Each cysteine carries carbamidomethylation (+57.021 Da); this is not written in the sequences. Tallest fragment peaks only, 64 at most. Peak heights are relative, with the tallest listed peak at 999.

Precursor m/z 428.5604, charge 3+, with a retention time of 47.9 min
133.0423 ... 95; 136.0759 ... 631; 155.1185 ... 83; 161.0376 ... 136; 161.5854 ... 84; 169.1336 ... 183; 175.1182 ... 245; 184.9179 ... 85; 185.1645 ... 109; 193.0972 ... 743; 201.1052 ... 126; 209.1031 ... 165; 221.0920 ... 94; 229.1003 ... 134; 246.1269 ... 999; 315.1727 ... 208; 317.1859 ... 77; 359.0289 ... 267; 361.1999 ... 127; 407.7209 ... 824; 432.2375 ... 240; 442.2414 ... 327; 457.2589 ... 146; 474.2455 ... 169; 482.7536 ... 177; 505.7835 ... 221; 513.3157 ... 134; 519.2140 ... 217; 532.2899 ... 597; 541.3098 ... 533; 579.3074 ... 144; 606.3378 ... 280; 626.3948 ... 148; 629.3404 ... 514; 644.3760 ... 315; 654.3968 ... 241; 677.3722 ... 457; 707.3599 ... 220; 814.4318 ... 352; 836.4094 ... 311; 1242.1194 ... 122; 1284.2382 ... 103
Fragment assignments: {"133.0423": "a1", "175.1182": "y1", "246.1269": "a2", "407.7209": "y7^2+", "442.2414": "y4-NH3", "457.2589": "y8^2+", "505.7835": "y9^2+", "606.3378": "y5", "677.3722": "y6", "814.4318": "y7"}
Assignment: CIPVHAFNGLR [firm, 99%]
Calculated monoisotopic mass: 1282.6605 Da | Mass error: -0.8 ppm | Intensity explained: 35% | Bond coverage: 6 of 10 | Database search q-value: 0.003 | Organism: Mus musculus | Precursor neutral mass: 1282.659 Da | Residues whose order the peaks leave open: C1-I2, F7-L10

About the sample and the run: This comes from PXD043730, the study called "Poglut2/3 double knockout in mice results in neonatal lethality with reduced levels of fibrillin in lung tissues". Origin (species): Mus musculus. Cleavage enzyme: trypsin. Spectra from Q Exactive, fragmentation method HCD.